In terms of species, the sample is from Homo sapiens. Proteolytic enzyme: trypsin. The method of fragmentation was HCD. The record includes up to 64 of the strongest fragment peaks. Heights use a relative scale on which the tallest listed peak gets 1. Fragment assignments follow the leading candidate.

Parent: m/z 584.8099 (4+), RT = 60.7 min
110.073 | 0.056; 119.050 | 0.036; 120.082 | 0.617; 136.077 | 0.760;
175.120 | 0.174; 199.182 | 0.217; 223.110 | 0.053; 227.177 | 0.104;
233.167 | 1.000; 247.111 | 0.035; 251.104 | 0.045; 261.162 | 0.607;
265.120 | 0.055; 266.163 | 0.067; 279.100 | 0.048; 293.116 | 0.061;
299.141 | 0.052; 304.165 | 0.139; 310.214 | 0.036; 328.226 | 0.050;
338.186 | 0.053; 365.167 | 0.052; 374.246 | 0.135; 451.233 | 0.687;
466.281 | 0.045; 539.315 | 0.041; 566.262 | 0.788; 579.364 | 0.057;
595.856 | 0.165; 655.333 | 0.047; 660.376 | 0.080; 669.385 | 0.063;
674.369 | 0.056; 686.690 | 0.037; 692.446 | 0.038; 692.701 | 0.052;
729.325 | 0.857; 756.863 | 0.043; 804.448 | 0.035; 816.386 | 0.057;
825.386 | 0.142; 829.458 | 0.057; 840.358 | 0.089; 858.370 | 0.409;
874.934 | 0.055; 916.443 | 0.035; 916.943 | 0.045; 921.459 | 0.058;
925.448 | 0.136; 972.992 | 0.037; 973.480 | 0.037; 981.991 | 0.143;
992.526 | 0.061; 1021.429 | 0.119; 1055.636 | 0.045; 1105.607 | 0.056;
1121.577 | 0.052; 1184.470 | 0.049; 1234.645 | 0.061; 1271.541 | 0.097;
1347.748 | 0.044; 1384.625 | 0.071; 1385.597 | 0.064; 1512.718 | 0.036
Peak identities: imm(H) at 110.073 | imm(F) at 120.082 | imm(Y) at 136.077 | y1 at 175.120 | internal LL-CO at 199.182 | internal SY-CO at 223.110 | internal LL at 227.177 | a2 at 233.167 | internal SY at 251.104 | b2 at 261.162 | internal YE-CO at 265.120 | internal HK at 266.163 | internal YD at 279.100 | internal YE at 293.116 | y2 at 304.165 | internal LLT-H2O at 310.214 | internal LLT at 328.226 | internal TVH at 338.186 | y5++ at 365.167 | b3 at 374.246 | y3 at 451.233 | internal TVHK at 466.281 | y4 at 566.262 | y16+++ at 692.701 | y5 at 729.325 | y11++ at 756.863 | b13++ at 804.448 | y12-H2O++ at 816.386 | y12++ at 825.386 | y6-H2O at 840.358 | y6 at 858.370 | y13++ at 874.934 | y14-H2O++ at 916.443 | y14-NH3++ at 916.943 | y14++ at 925.448 | y15-H2O++ at 972.992 | y15-NH3++ at 973.480 | y15++ at 981.991 | y7 at 1021.429 | y9 at 1271.541 | y10 at 1384.625 | y11 at 1512.718
Hits:
1. LFLLTVHKLSYYEYDFER (99%)
Elemental formula: C113H162N24O30; Calculated monoisotopic mass: 2335.1889 Da; Intensity explained: 87%; Bond coverage: 15 of 17; Protein match: Tyrosine-protein kinase BTK (BTK, Q06187); Organism: Homo sapiens; Order not fixed by the main ion series: L1-F2, S10-Y11